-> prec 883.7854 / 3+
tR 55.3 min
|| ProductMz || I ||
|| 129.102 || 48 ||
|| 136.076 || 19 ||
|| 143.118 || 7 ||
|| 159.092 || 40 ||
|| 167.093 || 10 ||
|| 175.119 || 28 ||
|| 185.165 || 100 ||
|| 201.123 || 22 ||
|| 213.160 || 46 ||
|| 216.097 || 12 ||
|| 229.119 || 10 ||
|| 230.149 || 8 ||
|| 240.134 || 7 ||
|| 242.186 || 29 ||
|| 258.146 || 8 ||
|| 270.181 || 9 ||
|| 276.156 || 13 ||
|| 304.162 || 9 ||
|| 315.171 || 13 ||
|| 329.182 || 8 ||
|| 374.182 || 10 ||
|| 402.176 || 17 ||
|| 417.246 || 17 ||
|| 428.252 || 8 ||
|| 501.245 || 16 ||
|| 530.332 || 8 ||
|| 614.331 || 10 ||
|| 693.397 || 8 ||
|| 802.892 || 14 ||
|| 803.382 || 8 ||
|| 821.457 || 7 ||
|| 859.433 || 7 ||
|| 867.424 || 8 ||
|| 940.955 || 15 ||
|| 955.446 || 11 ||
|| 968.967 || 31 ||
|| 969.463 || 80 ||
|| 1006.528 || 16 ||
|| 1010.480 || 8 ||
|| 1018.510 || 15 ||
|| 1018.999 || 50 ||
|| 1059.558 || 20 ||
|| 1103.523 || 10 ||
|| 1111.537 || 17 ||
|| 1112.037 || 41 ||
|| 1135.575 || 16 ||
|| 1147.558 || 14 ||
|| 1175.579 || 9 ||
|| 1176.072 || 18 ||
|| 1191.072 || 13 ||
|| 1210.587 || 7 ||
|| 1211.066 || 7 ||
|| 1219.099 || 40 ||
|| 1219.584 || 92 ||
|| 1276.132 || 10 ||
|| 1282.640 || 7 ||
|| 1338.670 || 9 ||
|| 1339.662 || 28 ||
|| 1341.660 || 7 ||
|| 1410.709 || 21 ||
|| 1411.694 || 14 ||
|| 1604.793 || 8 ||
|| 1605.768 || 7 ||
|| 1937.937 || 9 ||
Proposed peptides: {"VLSGAWVGFEH[Carbamidomethyl]AGFQGQQYILER": "50%", "VLSGAWVGFE[Carbamidomethyl]HAGFQGQQYILER": "20%", "none of these": "30%"}
These differ only in where the modification sits.
Observed mass: 2648.334 Da
Fragment ions (first sequence): 175.12 y1+, 304.16 y2+, 417.25 y3+, 530.33 y4+, 693.40 y5+, 821.46 y6+, 1006.53 y8+, 1338.67 y11+, 968.97 y16++, 1018.51 y17++, 1111.54 y18++, 1175.58 y20++, 1219.10 y21++, 213.16 b2+, 428.25 b5+, 614.33 b6+, 1210.59 y21-NH3++, 185.17 a2+, 216.10 int. SGA, 240.13 int. LSG-H2O, 258.15 int. LSG, 329.18 int. LSGA, 402.18 int. SGAW, 136.08 imm. Y, 159.09 imm. W, 1112.04 y18++ 13C, 1176.07 y20++ 13C

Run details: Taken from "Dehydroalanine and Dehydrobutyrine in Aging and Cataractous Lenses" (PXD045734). Derived from Homo sapiens. The study quantifies dehydroalanine and dehydrobutyrine modifications on human lens proteins as a function of donor age and age-related nuclear cataract. Lenses from donors of different age groups, with or without cataract, were dissected into regions and fractionated by solubility before label-free proteomics. For digestion, trypsin was used. Which instrument and fragmentation? Q Exactive and HCD.